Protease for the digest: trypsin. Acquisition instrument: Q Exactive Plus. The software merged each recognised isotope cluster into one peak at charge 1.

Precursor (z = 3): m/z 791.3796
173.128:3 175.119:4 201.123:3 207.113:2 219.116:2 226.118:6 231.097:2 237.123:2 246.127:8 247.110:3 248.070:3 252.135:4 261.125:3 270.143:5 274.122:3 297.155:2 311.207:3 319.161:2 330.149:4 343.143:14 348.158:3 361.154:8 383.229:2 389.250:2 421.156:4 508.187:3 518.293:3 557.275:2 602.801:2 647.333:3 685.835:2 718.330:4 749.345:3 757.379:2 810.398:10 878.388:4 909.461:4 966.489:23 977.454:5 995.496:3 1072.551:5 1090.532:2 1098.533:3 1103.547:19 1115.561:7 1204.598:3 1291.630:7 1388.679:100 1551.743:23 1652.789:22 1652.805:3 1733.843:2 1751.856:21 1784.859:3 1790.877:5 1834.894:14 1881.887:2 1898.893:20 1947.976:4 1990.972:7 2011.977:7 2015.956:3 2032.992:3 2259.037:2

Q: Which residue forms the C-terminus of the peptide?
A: R, that is, arginine.

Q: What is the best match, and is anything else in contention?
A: LSC[Carbamidomethyl]IM[Oxidation]VTYPSTHGVYEETIR (very high)

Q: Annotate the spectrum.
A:
- a2, 173.128
- y1, 175.119
- b2, 201.123
- internal-M[Oxidation]V-CO, 219.116
- internal-ET, 231.097
- internal-C[Carbamidomethyl]I-CO, 246.127
- internal-M[Oxidation]V, 247.110
- internal-SC[Carbamidomethyl], 248.070
- internal-IM[Oxidation], 261.125
- internal-C[Carbamidomethyl]I, 274.122
- internal-M[Oxidation]VT-H2O, 330.149
- b3-H2O, 343.143
- internal-M[Oxidation]VT, 348.158
- b3, 361.154
- y3, 389.250
- internal-C[Carbamidomethyl]IM[Oxidation], 421.156
- internal-SC[Carbamidomethyl]IM[Oxidation], 508.187
- y4, 518.293
- b5-CH4SO, 557.275
- y10 2+, 602.801
- y5, 647.333
- y12-H2O 2+, 685.835
- y6, 810.398
- y7, 909.461
- y8, 966.489
- y9, 1103.547
- y10, 1204.598
- y11, 1291.630
- y12, 1388.679
- y13, 1551.743
- y14, 1652.789
- y15-H2O, 1733.843
- y15, 1751.856
- y16-CH4SO, 1834.894
- y16, 1898.893
- y17-CH4SO, 1947.976
- y17, 2011.977
- y19, 2259.037

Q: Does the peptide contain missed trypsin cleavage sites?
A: No site was missed.

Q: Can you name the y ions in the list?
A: y1, y3, y4, y5, y6, y7, y8, y9, y10, y11, y12, y13, y14, y15, y16, y17 and y19.

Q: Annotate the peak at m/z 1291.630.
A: m/z 1291.630: y11, the last 11 residues (STHGVYEETIR), charge 1+.

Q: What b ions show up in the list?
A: b2 and b3.